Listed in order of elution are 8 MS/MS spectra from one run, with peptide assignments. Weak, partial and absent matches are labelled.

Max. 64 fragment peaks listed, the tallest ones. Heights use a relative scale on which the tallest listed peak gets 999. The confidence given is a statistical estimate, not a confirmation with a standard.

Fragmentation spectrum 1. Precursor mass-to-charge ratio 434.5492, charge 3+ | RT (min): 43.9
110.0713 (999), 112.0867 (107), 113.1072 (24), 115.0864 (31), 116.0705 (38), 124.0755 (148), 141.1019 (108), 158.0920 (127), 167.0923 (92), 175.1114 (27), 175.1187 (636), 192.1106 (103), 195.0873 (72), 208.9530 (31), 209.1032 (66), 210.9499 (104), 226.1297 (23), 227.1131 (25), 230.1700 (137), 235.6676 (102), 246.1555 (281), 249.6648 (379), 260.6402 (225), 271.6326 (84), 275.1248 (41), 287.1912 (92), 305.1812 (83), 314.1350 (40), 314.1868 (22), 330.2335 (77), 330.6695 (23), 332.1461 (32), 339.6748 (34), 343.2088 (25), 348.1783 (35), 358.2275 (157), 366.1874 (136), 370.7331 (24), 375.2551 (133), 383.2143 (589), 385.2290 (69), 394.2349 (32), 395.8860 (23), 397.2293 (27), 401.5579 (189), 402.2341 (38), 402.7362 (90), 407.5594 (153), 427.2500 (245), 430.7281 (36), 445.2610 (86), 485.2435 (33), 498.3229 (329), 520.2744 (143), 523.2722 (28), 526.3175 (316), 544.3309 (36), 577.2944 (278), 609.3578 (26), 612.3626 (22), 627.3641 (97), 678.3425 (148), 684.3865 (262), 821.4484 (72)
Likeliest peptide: [TMT6plex]-GAS[Phospho]VTGHHAR
Estimated probability: 85%
Close rivals: [TMT6plex]-GASVT[Phospho]GHHAR [10%]
The peaks do not settle the modification site.
PTMs: a TMT 6/10/11-plex tag on the N-terminus and phosphorylation on S3; Precursor error: +1.3 ppm; Measured neutral mass: 1300.626 Da
Peak identities under the best match: 175.1187 -> y1; 246.1555 -> y2; 383.2143 -> y3; 192.1106 -> y3^2; 520.2744 -> y4; 260.6402 -> y4^2; 577.2944 -> y5; 678.3425 -> y6; 339.6748 -> y6^2; 287.1912 -> b1; 358.2275 -> b2; 158.0920 -> y1-17; 366.1874 -> y3-17; 330.6695 -> y6-18^2; 427.2500 -> b3-98; 526.3175 -> b4-98; 627.3641 -> b5-98; 684.3865 -> b6-98; 821.4484 -> b7-98; 330.2335 -> a2; 167.0923 -> int GH-28; 195.0873 -> int GH; 209.1032 -> int HA; 275.1248 -> int HH; 332.1461 -> int GHH; 110.0713 -> imm. H; 112.0867 -> imm. R-17; 230.1700 -> tag ion

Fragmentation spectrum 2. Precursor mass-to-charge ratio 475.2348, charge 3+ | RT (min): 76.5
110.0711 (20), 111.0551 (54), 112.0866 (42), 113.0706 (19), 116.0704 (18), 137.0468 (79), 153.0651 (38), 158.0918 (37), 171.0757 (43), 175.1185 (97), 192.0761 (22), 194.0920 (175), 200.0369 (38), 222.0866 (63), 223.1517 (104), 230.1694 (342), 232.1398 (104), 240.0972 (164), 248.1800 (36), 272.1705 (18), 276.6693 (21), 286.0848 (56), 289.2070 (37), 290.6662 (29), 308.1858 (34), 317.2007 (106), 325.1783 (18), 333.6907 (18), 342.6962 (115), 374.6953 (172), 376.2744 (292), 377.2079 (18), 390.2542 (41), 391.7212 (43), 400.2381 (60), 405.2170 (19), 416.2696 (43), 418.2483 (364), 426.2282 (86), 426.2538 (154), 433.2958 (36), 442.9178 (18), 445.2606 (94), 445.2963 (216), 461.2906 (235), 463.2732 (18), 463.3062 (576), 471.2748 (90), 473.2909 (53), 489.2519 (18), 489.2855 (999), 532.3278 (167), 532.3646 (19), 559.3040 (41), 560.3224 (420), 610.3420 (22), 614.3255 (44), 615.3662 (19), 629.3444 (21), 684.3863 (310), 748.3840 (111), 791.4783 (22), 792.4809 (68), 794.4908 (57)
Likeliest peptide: [TMT6plex]-STAASS[Phospho]M[Oxidation]SK[TMT6plex]
Estimated probability: 60%
Close rivals: [TMT6plex]-STAAS[Phospho]SM[Oxidation]SK[TMT6plex] [40%]
The peaks do not settle the modification site.
Measured neutral mass: 1422.683 Da
Peak identities under the best match: 376.2744 -> y1; 463.3062 -> y2; 610.3420 -> y3; 317.2007 -> b1; 418.2483 -> b2; 489.2855 -> b3; 560.3224 -> b4; 445.2963 -> y2-18; 223.1517 -> y2-18^2; 400.2381 -> b2-18; 471.2748 -> b3-18; 629.3444 -> b5-18; 289.2070 -> a1; 390.2542 -> a2; 461.2906 -> a3; 532.3278 -> a4; 230.1694 -> tag ion

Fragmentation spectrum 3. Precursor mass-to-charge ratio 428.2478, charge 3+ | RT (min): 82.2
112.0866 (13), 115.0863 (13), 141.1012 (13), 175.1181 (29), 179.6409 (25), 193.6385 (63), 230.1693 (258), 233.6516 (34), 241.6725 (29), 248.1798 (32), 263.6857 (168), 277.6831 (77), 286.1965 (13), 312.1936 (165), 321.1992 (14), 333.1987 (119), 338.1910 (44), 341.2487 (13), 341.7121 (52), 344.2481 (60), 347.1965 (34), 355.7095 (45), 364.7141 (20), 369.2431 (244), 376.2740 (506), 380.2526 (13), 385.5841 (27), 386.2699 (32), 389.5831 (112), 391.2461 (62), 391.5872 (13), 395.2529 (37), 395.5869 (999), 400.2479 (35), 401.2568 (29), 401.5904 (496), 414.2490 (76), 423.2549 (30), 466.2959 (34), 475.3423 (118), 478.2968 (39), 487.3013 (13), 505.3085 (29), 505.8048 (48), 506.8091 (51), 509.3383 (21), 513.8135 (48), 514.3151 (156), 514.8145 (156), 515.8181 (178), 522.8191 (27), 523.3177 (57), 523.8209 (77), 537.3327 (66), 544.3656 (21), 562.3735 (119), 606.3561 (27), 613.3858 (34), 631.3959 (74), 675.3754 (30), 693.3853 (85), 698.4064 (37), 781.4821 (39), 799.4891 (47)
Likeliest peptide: [TMT6plex]-RPAS[Phospho]SVK[TMT6plex]
Estimated probability: 98%
PTMs: a TMT 6/10/11-plex tag on the N-terminus, phosphorylation on S4 and a TMT 6/10/11-plex tag on K7; Precursor error: +0.3 ppm; Measured neutral mass: 1281.722 Da
Peak identities: 376.2740 -> y1; 475.3423 -> y2; 562.3735 -> y3; 386.2699 -> b1; 193.6385 -> b1^2; 277.6831 -> b3^2; 544.3656 -> y3-18; 631.3959 -> y4-98; 799.4891 -> y6-98; 400.2479 -> y6-98^2; 466.2959 -> b2-17; 233.6516 -> b2-17^2; 537.3327 -> b3-17; 312.1936 -> b4-98^2; 355.7095 -> b5-98^2; 395.5869 -> p-98^3; 112.0866 -> imm. R-17; 230.1693 -> tag ion

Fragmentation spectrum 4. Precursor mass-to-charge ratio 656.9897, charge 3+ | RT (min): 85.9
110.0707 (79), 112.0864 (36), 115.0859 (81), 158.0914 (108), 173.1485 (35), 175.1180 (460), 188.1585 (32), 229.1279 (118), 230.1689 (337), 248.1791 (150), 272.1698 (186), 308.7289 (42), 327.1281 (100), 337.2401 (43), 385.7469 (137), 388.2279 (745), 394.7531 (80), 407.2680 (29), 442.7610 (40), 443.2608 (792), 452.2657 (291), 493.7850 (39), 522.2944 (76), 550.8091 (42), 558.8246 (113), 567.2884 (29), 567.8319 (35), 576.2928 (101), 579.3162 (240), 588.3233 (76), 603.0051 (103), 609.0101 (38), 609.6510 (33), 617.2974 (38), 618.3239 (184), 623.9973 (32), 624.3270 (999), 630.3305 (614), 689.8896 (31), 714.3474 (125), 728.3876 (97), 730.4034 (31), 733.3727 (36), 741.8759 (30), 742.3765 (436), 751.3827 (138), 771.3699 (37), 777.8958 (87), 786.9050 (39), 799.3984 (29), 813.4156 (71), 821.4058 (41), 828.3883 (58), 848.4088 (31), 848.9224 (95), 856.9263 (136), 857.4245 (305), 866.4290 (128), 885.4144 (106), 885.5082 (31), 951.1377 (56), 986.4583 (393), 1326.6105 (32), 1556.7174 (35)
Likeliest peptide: [TMT6plex]-GK[TMT6plex]GS[Phospho]DTGGGPGGDAAAR
Estimated probability: 95%
PTMs: a TMT 6/10/11-plex tag on the N-terminus, a TMT 6/10/11-plex tag on K2 and phosphorylation on S4; Precursor error: +0.2 ppm; Measured neutral mass: 1967.947 Da
Peak identities: 175.1180 -> y1; 388.2279 -> y4; 617.2974 -> y7; 714.3474 -> y8; 771.3699 -> y9; 828.3883 -> y10; 885.4144 -> y11; 986.4583 -> y12; 158.0914 -> y1-17; 229.1279 -> y2-17; 385.7469 -> b4-98^2; 885.5082 -> b5-98; 443.2608 -> b5-98^2; 493.7850 -> b6-98^2; 522.2944 -> b7-98^2; 550.8091 -> b8-98^2; 579.3162 -> b9-98^2; 742.3765 -> b13-98^2; 777.8958 -> b14-98^2; 813.4156 -> b15-98^2; 624.3270 -> p-98^3; 327.1281 -> int PGGD; 112.0864 -> imm. R-17; 230.1689 -> tag ion

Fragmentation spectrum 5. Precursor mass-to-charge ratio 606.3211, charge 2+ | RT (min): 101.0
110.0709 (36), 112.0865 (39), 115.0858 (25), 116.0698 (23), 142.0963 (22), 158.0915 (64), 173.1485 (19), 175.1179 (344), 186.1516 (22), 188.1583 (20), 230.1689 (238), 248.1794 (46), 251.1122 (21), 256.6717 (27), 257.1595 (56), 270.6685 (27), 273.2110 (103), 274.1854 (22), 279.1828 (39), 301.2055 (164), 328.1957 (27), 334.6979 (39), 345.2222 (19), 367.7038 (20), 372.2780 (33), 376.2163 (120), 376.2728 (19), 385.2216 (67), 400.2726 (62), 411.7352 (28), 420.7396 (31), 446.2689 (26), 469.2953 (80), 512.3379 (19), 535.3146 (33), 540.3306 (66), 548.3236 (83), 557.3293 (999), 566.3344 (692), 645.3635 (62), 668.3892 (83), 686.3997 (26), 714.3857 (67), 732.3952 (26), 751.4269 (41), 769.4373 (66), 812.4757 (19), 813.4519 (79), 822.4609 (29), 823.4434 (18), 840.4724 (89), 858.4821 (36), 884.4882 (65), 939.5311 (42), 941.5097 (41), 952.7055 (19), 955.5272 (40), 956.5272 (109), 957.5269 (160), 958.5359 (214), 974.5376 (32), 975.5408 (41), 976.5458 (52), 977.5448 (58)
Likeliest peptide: [TMT6plex]-AVS[Phospho]AQTAVR
Estimated probability: 99%
PTMs: a TMT 6/10/11-plex tag on the N-terminus and phosphorylation on S3; Precursor error: +0.2 ppm; Measured neutral mass: 1210.628 Da
Peak identities: 175.1179 -> y1; 274.1854 -> y2; 345.2222 -> y3; 446.2689 -> y4; 645.3635 -> y6; 301.2055 -> b1; 400.2726 -> b2; 158.0915 -> y1-17; 257.1595 -> y2-17; 328.1957 -> y3-17; 714.3857 -> y7-98; 813.4519 -> y8-98; 469.2953 -> b3-98; 540.3306 -> b4-98; 668.3892 -> b5-98; 769.4373 -> b6-98; 840.4724 -> b7-98; 939.5311 -> b8-98; 273.2110 -> a1; 372.2780 -> a2; 557.3293 -> p-98^2; 112.0865 -> imm. R-17; 230.1689 -> tag ion

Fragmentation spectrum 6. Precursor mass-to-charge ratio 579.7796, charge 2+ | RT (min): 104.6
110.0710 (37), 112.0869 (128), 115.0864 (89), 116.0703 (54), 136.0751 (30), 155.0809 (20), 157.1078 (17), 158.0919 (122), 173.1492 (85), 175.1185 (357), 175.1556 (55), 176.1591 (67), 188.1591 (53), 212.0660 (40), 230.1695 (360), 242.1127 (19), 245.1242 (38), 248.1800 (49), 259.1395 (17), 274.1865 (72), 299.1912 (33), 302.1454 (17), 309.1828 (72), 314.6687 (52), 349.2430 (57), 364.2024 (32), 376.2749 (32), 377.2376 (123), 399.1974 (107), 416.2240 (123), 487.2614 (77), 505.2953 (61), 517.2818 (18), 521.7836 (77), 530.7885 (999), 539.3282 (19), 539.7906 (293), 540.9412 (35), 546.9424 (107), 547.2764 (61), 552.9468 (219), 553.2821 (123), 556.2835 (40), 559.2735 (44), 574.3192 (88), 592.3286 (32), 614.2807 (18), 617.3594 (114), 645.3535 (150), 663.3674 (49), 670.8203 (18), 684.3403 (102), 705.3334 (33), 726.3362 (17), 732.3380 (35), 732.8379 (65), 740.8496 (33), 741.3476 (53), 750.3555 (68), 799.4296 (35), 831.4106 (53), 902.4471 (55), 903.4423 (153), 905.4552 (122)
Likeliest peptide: [TMT6plex]-FQS[Phospho]APGSR
Estimated probability: 99%
PTMs: a TMT 6/10/11-plex tag on the N-terminus and phosphorylation on S3; Precursor error: +1.1 ppm; Measured neutral mass: 1157.545 Da
Peak identities: 175.1185 -> y1; 416.2240 -> y4; 487.2614 -> y5; 377.2376 -> b1; 505.2953 -> b2; 157.1078 -> y1-18; 158.0919 -> y1-17; 245.1242 -> y2-17; 302.1454 -> y3-17; 399.1974 -> y4-17; 556.2835 -> y6-98; 684.3403 -> y7-98; 574.3192 -> b3-98; 645.3535 -> b4-98; 799.4296 -> b6-98; 349.2430 -> a1; 530.7885 -> p-98^2; 155.0809 -> int PG; 242.1127 -> int PGS; 112.0869 -> imm. R-17; 230.1695 -> tag ion

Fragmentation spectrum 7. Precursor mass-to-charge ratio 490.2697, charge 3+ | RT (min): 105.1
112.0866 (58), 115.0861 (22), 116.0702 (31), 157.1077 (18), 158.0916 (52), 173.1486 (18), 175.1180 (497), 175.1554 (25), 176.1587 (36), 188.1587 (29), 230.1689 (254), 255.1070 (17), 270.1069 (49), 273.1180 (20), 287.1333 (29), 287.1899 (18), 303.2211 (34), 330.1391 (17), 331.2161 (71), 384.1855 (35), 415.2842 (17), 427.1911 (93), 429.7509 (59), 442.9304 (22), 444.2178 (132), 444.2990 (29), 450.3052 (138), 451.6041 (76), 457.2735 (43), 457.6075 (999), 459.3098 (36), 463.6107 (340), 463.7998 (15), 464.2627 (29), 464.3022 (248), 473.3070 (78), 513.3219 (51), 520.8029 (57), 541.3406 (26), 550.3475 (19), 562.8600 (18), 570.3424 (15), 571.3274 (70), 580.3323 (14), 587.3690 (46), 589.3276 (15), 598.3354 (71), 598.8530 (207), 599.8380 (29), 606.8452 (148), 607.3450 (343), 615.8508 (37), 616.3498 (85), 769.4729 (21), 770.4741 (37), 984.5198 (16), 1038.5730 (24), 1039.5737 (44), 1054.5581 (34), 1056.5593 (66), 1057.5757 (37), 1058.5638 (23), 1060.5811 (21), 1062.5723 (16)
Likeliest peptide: [TMT6plex]-TLS[Phospho]GK[TMT6plex]PGDR
Estimated probability: 99%
PTMs: a TMT 6/10/11-plex tag on the N-terminus, phosphorylation on S3 and a TMT 6/10/11-plex tag on K5; Precursor error: +1.4 ppm; Measured neutral mass: 1467.787 Da
Peak identities: 175.1180 -> y1; 444.2178 -> y4; 429.7509 -> y6^2; 331.2161 -> b1; 444.2990 -> b2; 157.1077 -> y1-18; 158.0916 -> y1-17; 273.1180 -> y2-17; 330.1391 -> y3-17; 427.1911 -> y4-17; 464.2627 -> y7-98^2; 520.8029 -> y8-98^2; 513.3219 -> b3-98; 570.3424 -> b4-98; 464.3022 -> b5-98^2; 541.3406 -> b7-98^2; 598.8530 -> b8-98^2; 303.2211 -> a1; 457.6075 -> p-98^3; 270.1069 -> int PGD; 415.2842 -> int GK[TMT6plex]; 112.0866 -> imm. R-17; 230.1689 -> tag ion

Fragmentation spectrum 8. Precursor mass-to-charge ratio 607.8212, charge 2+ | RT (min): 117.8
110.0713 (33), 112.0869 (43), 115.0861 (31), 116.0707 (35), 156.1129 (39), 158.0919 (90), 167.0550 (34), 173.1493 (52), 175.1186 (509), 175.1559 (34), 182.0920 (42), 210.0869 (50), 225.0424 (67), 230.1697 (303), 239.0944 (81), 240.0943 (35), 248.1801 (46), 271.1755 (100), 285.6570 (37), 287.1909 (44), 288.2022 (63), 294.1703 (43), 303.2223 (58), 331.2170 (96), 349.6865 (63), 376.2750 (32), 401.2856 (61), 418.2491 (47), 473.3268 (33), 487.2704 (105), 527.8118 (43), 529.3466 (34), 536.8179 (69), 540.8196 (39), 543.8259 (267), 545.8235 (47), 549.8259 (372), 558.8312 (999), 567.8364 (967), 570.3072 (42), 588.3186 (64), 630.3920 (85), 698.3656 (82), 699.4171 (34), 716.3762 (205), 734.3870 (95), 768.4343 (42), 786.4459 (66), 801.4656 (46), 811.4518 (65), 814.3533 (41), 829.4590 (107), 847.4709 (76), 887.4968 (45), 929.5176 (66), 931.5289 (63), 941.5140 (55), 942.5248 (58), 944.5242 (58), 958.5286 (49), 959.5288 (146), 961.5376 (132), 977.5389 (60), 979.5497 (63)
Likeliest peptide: [TMT6plex]-TSS[Phospho]TQLIR
Estimated probability: 95%
PTMs: a TMT 6/10/11-plex tag on the N-terminus and phosphorylation on S3; Precursor error: +0.6 ppm; Measured neutral mass: 1213.628 Da
Peak identities: 175.1186 -> y1; 288.2022 -> y2; 401.2856 -> y3; 529.3466 -> y4; 630.3920 -> y5; 331.2170 -> b1; 418.2491 -> b2; 814.3533 -> b5; 158.0919 -> y1-17; 271.1755 -> y2-17; 699.4171 -> y6-98; 786.4459 -> y7-98; 487.2704 -> b3-98; 588.3186 -> b4-98; 716.3762 -> b5-98; 829.4590 -> b6-98; 303.2223 -> a1; 558.8312 -> p-98^2; 112.0869 -> imm. R-17; 230.1697 -> tag ion

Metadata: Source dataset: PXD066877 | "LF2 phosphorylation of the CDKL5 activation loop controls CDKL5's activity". Species of origin: Chlamydomonas reinhardtii. Sample conditions: method: TMT 6-plex, Q Exactive Plus. Digestion: trypsin. Spectra were acquired by HCD fragmentation.